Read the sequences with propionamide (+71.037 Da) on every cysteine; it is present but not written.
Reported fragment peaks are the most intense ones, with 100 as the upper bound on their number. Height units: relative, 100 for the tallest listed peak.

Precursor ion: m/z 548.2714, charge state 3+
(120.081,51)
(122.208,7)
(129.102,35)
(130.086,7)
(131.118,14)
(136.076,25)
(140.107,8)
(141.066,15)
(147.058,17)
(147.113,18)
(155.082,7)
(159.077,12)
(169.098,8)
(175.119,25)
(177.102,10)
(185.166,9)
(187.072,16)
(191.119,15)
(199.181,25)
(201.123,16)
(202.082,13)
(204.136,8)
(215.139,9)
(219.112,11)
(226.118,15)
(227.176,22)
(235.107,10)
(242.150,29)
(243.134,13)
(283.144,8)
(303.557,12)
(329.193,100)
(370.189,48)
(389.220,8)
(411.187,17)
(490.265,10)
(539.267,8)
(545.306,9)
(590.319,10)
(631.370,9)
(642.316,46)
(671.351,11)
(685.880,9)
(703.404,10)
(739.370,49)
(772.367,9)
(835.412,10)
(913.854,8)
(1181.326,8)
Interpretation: IQFVGACNPPTDPGR
Posterior probability: 99%
Formula: C71H111N21O22S
Mass error: -0.6 ppm
Intensity explained: 47%
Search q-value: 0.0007
Protein's organism: Bos taurus
Stretches of unproven order: I1-Q2, V4-G5, A6-N8, P10-D12, P13-G14
Fragment ions: 120.081 Imm-F; 155.082 internal PG; 175.119 y1; 242.150 b2; 329.193 y3; 370.189 y7++; 389.220 b3; 411.187 internal PPTD; 545.306 b5; 642.316 y6; 739.370 y7; 772.367 b7-H2O; 835.412 y8-H2O

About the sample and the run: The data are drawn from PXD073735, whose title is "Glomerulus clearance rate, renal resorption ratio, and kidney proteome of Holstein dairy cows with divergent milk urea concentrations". The sample material stems from Bos taurus. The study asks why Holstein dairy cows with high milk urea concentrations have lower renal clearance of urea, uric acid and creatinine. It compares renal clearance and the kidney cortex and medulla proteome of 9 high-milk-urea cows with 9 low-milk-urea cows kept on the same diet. The enzyme used for digestion was trypsin. Analysis was carried out on Q Exactive HF.